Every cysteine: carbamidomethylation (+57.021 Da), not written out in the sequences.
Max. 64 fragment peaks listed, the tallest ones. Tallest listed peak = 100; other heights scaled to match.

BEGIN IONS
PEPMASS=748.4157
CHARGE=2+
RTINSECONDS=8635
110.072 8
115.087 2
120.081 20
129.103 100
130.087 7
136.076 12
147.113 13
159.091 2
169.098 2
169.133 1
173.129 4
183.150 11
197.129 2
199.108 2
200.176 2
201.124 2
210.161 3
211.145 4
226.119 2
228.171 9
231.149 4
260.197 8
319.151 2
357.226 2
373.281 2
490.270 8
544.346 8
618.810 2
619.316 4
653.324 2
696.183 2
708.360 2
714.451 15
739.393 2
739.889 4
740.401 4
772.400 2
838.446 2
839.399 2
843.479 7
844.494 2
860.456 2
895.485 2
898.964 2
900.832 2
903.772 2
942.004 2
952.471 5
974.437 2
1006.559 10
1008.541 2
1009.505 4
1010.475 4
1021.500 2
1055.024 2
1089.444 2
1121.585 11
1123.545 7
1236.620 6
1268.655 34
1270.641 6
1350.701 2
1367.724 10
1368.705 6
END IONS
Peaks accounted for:
* 120.08 = imm. F
* 129.10 = y1-H2O
* 130.09 = y1-NH3
* 136.08 = imm. Y
* 147.11 = y1
* 200.18 = a2
* 210.16 = b2-H2O
* 211.15 = b2-NH3
* 228.17 = b2
* 260.20 = y2
* 357.23 = b3-H2O
* 373.28 = y3
* 490.27 = b4
* 544.35 = y5
* 618.81 = b11²⁺
* 653.32 = b5
* 714.45 = y7
* 839.40 = b7
* 952.47 = b8
* 1006.56 = y9
* 1009.51 = b9
* 1121.59 = y10
* 1123.55 = b10
* 1236.62 = b11
* 1268.66 = y11
* 1350.70 = y12-NH3
* 1367.72 = y12
Likeliest peptide: KVFDYEGLGNLLK
Match probability: 0.99
Elemental formula: C70H110N16O20; Calculated monoisotopic mass: 1494.8082 Da; Mass error: +5.8 ppm; Bonds covered: 12 of 12; From protein: Dedicator of cytokinesis protein 5 (DOCK5, Q9H7D0); Organism: Homo sapiens; Order not shown by the fragments: none

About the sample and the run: The sample is from Homo sapiens. Sample details: material: glioblastoma cell line cells. The peptide ions were fragmented by HCD.